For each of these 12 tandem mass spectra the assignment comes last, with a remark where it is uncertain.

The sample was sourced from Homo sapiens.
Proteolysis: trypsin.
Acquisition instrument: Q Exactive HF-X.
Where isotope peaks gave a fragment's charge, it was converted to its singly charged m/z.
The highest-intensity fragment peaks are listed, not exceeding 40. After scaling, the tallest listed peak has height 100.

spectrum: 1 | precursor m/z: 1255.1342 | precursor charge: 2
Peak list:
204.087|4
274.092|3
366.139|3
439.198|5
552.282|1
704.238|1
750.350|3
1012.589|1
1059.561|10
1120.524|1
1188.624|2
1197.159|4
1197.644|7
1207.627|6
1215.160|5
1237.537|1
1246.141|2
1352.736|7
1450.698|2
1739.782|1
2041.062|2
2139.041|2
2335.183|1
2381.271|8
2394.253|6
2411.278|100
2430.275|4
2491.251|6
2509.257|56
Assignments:
750.350  y7
1059.561  y10
2139.041  y19
1012.589  b9
1450.698  b13
2335.183  b22
2041.062  y19-H3PO4
1352.736  b13-H3PO4
1246.141  precursor-H2O 2+
2509.257  precursor
Peptide matches:
1) GVTIPYRPKPSSS[Phospho]PVIFAGGQDR (45%)
2) GVTIPYRPKPS[Phospho]SSPVIFAGGQDR (10%)

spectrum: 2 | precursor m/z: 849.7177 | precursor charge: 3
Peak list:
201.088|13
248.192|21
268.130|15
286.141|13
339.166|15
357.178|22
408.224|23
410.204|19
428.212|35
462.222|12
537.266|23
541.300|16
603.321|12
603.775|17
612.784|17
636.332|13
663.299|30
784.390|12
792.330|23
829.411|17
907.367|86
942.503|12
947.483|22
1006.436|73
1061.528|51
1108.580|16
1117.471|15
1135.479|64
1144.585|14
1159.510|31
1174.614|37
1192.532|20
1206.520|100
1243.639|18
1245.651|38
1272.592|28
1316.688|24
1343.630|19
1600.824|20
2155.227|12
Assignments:
462.222  y4
663.299  y6
907.367  y8
1006.436  y9
1135.479  y10
1206.520  y11
1117.471  y10-H2O
603.321  b5-H3PO4
829.411  b7-H3PO4
942.503  b8-H3PO4
1144.585  b10-H3PO4
612.784  b10-H2O 2+
201.088  internal-AE
Peptide matches:
1) LYKS[Phospho]EPELTTVAEVDESNGEEK (99%)
Precursor error: -0.0 ppm | From protein: Pleckstrin homology domain-containing family A member 5 (PLEKHA5, Q9HAU0) | Position in protein: 806-827

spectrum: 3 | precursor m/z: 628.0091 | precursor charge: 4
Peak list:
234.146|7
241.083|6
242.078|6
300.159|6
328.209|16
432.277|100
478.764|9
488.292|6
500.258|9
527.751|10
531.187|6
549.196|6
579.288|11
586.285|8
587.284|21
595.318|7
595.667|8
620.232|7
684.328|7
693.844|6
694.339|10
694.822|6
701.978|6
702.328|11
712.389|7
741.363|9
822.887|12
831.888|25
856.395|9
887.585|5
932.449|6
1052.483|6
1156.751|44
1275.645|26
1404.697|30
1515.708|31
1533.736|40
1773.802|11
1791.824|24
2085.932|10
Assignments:
234.146  y2
587.284  y5
1275.645  y10
1404.697  y11
1533.736  y12
831.888  y13 2+
1791.824  y14
693.844  y11-H2O 2+
694.339  y11-NH3 2+
1515.708  y12-H2O
822.887  y13-H2O 2+
1773.802  y14-H2O
1052.483  y18-H3PO4 2+
549.196  b6-H3PO4
620.232  b7-H3PO4
Peptide matches:
1) GSYGS[Phospho]DAEEEEYRQQLSEHSK (65%)
2) GS[Phospho]YGSDAEEEEYRQQLSEHSK (25%)
From protein: Tight junction protein 2 (TJP2, Q9UDY2) | Position in protein: 1155-1175

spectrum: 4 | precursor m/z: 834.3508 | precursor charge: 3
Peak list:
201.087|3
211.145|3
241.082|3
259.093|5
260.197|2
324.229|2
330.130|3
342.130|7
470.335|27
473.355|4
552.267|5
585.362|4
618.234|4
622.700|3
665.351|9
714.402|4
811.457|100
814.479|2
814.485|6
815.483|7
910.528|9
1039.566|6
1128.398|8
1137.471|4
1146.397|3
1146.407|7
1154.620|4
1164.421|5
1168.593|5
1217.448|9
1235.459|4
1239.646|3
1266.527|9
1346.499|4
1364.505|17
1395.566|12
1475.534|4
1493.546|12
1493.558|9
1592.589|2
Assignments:
260.197  y2
470.335  y4
585.362  y5
714.402  y6
811.457  y7
910.528  y8
1039.566  y9
1239.646  y11
1164.421  b11-H3PO4
622.700  b11-H2O 2+
1235.459  b12-H3PO4
618.234  b12-H3PO4 2+
1364.505  b13-H3PO4
1493.546  b14-H3PO4
201.087  internal-AE
211.145  internal-PL
241.082  internal-EE-H2O
259.093  internal-EE
324.229  internal-PLL
330.130  internal-AEE
342.130  internal-PED
552.267  internal-PEDPL
665.351  internal-PEDPLL
Peptide matches:
1) VSGDS[Phospho]S[Phospho]HTETTAEEVPEDPLLK (10%)
2) VSGDS[Phospho]SHTET[Phospho]TAEEVPEDPLLK (10%)
3) VSGDS[Phospho]SHT[Phospho]ETTAEEVPEDPLLK (10%)
4) VSGDSS[Phospho]HTET[Phospho]TAEEVPEDPLLK (10%)

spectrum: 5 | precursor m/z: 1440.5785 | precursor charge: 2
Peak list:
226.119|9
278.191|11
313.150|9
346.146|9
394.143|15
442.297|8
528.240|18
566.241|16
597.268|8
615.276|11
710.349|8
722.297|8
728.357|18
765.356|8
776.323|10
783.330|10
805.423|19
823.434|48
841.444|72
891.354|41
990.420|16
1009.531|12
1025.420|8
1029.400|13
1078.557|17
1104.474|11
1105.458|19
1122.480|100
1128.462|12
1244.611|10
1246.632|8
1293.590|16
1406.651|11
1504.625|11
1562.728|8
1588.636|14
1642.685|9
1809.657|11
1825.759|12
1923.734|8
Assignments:
1025.420  y9
1122.480  y10
841.444  b10
1009.531  b12
1504.625  b16
1104.474  y10-H2O
1105.458  y10-NH3
823.434  b10-H2O
1078.557  b13-H3PO4
1246.632  b15-H3PO4
1406.651  b16-H3PO4
226.119  internal-PAG
313.150  internal-SPAG
394.143  internal-FMD
Peptide matches:
1) LLSPAGSSGAPAS[Phospho]PAC[Carbamidomethyl]SS[Phospho]PPSSEFMDVN (75%)
2) LLSPAGSSGAPAS[Phospho]PAC[Carbamidomethyl]S[Phospho]SPPSSEFMDVN (10%)
From protein: Ubiquitin carboxyl-terminal hydrolase 11 (USP11, P51784) | Position in protein: 936-963

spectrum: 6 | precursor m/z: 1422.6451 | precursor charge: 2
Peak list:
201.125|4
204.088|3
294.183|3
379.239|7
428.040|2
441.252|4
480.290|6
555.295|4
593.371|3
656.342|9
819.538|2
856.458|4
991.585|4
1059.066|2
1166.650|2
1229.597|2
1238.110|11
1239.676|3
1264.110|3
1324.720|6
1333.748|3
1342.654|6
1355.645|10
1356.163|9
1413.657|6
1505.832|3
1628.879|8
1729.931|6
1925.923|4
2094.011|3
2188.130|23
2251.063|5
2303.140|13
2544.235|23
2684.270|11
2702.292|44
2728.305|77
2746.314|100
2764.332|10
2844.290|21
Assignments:
294.183  y2
441.252  y3
555.295  y4
656.342  y5
856.458  y7
1628.879  y14
1729.931  y15
2188.130  y19
2303.140  y20
1238.110  y22 2+
1229.597  y22-NH3 2+
2544.235  y23-H3PO4
1413.657  precursor-H2O 2+
2844.290  precursor
Peptide matches:
1) TTS[Phospho]GDDAC[Carbamidomethyl]NLTSFRPATLTVTNFFK (70%)
2) T[Phospho]TSGDDAC[Carbamidomethyl]NLTSFRPATLTVTNFFK (20%)
3) TT[Phospho]SGDDAC[Carbamidomethyl]NLTSFRPATLTVTNFFK (10%)
From protein: Dedicator of cytokinesis protein 7 (DOCK7, Q96N67) | Position in protein: 450-474

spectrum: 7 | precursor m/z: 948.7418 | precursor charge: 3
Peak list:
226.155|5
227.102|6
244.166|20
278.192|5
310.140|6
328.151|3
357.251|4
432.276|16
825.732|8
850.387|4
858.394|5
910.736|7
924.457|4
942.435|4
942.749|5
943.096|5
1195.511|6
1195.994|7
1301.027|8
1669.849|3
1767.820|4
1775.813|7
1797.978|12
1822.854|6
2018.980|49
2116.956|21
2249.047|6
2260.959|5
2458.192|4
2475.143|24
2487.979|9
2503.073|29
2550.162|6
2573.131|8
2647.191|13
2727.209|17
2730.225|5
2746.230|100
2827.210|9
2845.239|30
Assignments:
244.166  y2
357.251  y3
1767.820  y14
2116.956  y17
2573.131  y21
2487.979  b20
1301.027  b21 2+
226.155  y2-H2O
1669.849  y14-H3PO4
2018.980  y17-H3PO4
2260.959  b19-H3PO4
2503.073  b21-H3PO4
227.102  internal-PE
310.140  internal-PET-H2O
328.151  internal-PET
Peptide matches:
1) [Gln->pyro-Glu]-QC[Carbamidomethyl]PETEPHDTKEENS[Phospho]RDLEELPK (70%)
2) [Gln->pyro-Glu]-QC[Carbamidomethyl]PETEPHDT[Phospho]KEENSRDLEELPK (20%)
From protein: Biorientation of chromosomes in cell division protein 1-like 1 (BOD1L1, Q8NFC6) | Position in protein: 2801-2823

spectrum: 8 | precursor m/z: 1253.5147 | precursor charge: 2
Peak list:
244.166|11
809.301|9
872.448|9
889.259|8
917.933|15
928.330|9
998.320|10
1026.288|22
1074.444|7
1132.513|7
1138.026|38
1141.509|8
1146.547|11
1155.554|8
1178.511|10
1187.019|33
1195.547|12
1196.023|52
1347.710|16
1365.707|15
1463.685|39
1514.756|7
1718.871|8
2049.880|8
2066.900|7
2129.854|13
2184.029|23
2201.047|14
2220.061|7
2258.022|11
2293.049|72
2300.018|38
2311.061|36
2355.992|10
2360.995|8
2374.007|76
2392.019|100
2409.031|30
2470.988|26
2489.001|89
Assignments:
244.166  y2
1463.685  y14
917.933  y17 2+
1365.707  y14-H3PO4
889.259  b7-NH3
Peptide matches:
1) QESC[Carbamidomethyl]S[Phospho]PHHPQVLAQQGSGSS[Phospho]PK (20%)
2) QESC[Carbamidomethyl]S[Phospho]PHHPQVLAQQGS[Phospho]GSSPK (15%)
3) QESC[Carbamidomethyl]S[Phospho]PHHPQVLAQQGSGS[Phospho]SPK (10%)
4) QES[Phospho]C[Carbamidomethyl]SPHHPQVLAQQGSGSS[Phospho]PK (5%)

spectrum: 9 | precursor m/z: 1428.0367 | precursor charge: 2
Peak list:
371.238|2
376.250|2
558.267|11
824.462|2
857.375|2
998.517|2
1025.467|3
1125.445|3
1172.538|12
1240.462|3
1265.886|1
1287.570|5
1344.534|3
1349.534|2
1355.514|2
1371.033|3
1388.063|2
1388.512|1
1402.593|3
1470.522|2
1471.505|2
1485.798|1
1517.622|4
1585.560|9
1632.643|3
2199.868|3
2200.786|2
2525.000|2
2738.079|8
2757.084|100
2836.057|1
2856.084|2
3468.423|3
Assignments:
558.267  y4
857.375  y7
1025.467  y9
1172.538  y10
1287.570  y11
1402.593  y12
1517.622  y13
1632.643  y14
2525.000  y21
1344.534  y22 2+
1125.445  b9-H3PO4
1355.514  b11-H3PO4
1470.522  b12-H3PO4
1585.560  b13-H3PO4
Peptide matches:
1) S[Phospho]YSRFEEEDDDDDFPAPSDGYYR (85%)
Precursor error: +1.2 ppm | From protein: Synaptic vesicle glycoprotein 2A (SV2A, Q7L0J3) | Position in protein: 45-67

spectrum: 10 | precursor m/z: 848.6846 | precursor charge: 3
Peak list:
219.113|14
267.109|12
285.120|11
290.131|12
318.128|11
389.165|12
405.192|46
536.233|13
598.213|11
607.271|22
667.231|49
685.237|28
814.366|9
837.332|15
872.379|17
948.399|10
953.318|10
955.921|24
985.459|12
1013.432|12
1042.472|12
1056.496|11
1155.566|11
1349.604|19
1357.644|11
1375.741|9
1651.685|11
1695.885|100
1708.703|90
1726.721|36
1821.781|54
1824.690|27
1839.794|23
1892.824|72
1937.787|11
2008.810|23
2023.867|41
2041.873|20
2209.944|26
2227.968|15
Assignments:
285.120  y2
953.318  y8
1824.690  y16
1937.787  y17
2008.810  y18
219.113  b2
405.192  b3
536.233  b4
607.271  b5
1349.604  b12
267.109  y2-H2O
598.213  y5-H3PO4
685.237  y6-H3PO4
1726.721  y16-H3PO4
1839.794  y17-H3PO4
955.921  y18-H3PO4 2+
2041.873  y19-H3PO4
2227.968  y20-H3PO4
389.165  internal-WMA
Peptide matches:
1) AFWMAIGGDRDEIEGLSS[Phospho]DEEH (70%)
2) AFWMAIGGDRDEIEGLS[Phospho]SDEEH (20%)
From protein: Alpha- and gamma-adaptin-binding protein p34 (AAGAB, Q6PD74) | Position in protein: 294-315

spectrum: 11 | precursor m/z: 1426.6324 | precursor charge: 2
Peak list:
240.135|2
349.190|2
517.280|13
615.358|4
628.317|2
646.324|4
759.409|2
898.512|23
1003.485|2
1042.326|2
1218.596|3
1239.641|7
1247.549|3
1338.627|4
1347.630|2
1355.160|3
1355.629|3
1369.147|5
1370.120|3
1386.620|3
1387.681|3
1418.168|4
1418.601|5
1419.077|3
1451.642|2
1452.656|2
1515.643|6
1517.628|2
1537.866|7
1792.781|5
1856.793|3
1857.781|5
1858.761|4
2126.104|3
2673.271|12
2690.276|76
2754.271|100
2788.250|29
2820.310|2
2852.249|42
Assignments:
615.358  y6
898.512  y9
1452.656  y14
1515.643  b13
1239.641  y13-H3PO4
1218.596  y24-H3PO4 2+
1451.642  b13-CH4SO
1856.793  b17-H3PO4
2852.249  precursor
1857.781  b17-H3PO4 isotope
Peptide matches:
1) [Acetyl]-M[Oxidation]EERPAETNANVDNSAS[Phospho]PSVAQLAGR (50%)
2) [Acetyl]-M[Oxidation]EERPAETNANVDNS[Phospho]ASPSVAQLAGR (5%)

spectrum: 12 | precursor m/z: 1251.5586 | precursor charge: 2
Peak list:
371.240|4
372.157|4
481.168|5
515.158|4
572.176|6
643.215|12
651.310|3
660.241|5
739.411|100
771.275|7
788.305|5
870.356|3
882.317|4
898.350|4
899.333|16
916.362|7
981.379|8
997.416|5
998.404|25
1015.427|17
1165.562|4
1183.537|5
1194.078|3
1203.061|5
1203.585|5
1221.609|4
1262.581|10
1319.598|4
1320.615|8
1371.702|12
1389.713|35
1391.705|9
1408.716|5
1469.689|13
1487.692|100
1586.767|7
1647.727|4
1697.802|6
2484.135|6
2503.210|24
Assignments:
371.240  y3
739.411  y7
1262.581  y12
1319.598  y13
1487.692  y15
1586.767  y16
372.157  b3
660.241  b6
788.305  b7
916.362  b8
1015.427  b9
1389.713  y15-H3PO4
1469.689  y15-H2O
1697.802  y17-NH3
515.158  b4-NH3
572.176  b5-NH3
643.215  b6-NH3
771.275  b7-NH3
898.350  b8-H2O
899.333  b8-NH3
997.416  b9-H2O
998.404  b9-NH3
Peptide matches:
1) QENC[Carbamidomethyl]GAQQVPAGPGTST[Phospho]PPSSPVR (65%)
2) QENC[Carbamidomethyl]GAQQVPAGPGTS[Phospho]TPPSSPVR (15%)
3) QENC[Carbamidomethyl]GAQQVPAGPGT[Phospho]STPPSSPVR (10%)
From protein: tRNA-dihydrouridine(47) synthase [NAD(P)(+)]-like (DUS3L, Q96G46) | Position in protein: 257-280